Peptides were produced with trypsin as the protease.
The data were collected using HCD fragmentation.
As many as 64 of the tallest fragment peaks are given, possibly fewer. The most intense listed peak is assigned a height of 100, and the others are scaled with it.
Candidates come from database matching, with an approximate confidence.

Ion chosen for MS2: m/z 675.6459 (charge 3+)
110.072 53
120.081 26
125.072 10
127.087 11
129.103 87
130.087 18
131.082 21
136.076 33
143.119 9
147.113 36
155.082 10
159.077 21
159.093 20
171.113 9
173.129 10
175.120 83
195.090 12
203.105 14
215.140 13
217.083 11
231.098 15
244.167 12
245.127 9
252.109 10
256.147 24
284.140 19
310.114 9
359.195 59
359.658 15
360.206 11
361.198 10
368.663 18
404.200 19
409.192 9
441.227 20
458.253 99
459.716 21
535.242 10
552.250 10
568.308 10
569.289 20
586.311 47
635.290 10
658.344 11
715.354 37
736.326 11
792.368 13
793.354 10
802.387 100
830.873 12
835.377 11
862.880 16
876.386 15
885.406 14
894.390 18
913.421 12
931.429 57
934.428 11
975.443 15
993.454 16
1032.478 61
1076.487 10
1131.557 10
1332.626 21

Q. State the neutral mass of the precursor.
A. (m/z − 1.00728) × 3 = 2023.916 Da.

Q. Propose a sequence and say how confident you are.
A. TGPWGGHGGSVTESEQPWR - secure

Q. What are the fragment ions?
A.
- y1, 175.120
- y2, 361.198
- y3, 458.253
- y4, 586.311
- y5, 715.354
- y6, 802.387
- y7, 931.429
- y8, 1032.478
- y9, 1131.557
- y12, 1332.626
- y15^2+, 792.368
- y16^2+, 885.406
- b2, 159.077
- b10, 894.390
- b11, 993.454
- y3-NH3, 441.227
- y4-NH3, 569.289
- y7-H2O, 913.421
- b10-H2O, 876.386
- b11-H2O, 975.443
- b12-H2O, 1076.487
- a2, 131.082
- GP-CO internal, 127.087
- GP internal, 155.082
- GH internal, 195.090
- TE-CO internal, 203.105
- ES internal, 217.083
- TE internal, 231.098
- GGH internal, 252.109
- PW-CO internal, 256.147
- PW internal, 284.140
- PWGGH internal, 535.242
- Imm-H, 110.072
- Imm-W, 159.093

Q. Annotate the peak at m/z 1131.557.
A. The signal at m/z 1131.557 is annotated y9: the last 9 residues (VTESEQPWR), charge 1+.

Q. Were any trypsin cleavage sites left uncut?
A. None were missed.

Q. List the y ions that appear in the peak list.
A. y1, y2, y3, y4, y5, y6, y7, y8, y9, y12, y15 and y16.

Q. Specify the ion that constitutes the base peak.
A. Peak at m/z 802.387, assigned y6: the last 6 residues (SEQPWR), charge 1+.